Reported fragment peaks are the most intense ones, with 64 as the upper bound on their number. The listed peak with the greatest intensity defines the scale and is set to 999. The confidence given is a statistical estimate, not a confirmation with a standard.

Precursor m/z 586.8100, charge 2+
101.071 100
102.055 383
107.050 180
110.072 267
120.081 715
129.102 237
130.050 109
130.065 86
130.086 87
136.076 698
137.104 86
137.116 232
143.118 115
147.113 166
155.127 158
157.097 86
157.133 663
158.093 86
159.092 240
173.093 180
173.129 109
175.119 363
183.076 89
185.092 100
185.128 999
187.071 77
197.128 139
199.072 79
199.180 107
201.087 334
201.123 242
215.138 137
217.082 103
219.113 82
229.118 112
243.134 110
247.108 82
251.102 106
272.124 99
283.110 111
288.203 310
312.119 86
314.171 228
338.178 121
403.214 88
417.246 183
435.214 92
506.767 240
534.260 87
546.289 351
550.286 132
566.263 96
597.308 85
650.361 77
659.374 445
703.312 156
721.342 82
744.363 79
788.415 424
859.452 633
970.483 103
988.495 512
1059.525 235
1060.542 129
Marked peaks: 102.055 -> imm. E | 157.133 -> a2 | 158.093 -> y1-17 | 173.093 -> internal AE-28 | 175.119 -> y1 | 183.076 -> internal AE-18 | 185.128 -> b2 | 201.087 -> internal AE | 215.138 -> internal Q(deam)I-28 | 243.134 -> internal Q(deam)I | 272.124 -> internal AEA | 288.203 -> y2 | 314.171 -> b3 | 417.246 -> y3 | 546.289 -> y4 | 659.374 -> y5 | 788.415 -> y6 | 859.452 -> y7 | 970.483 -> y8-18 | 988.495 -> y8 | 1059.525 -> y9
Possible peptides:
#1 LAEAQ(deam)IEELR: confident, 99%
Modifications: deamidation on Q5
Chemical formula: C50H85N13O19
Protein: Diablo IAP-binding mitochondrial protein (DIABLO, Q9NR28)
Location: 208-217
Measured neutral mass: 1171.605 Da

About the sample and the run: Organism: Homo sapiens. Enzymatic digestion was performed using trypsin. Fragmentation = HCD.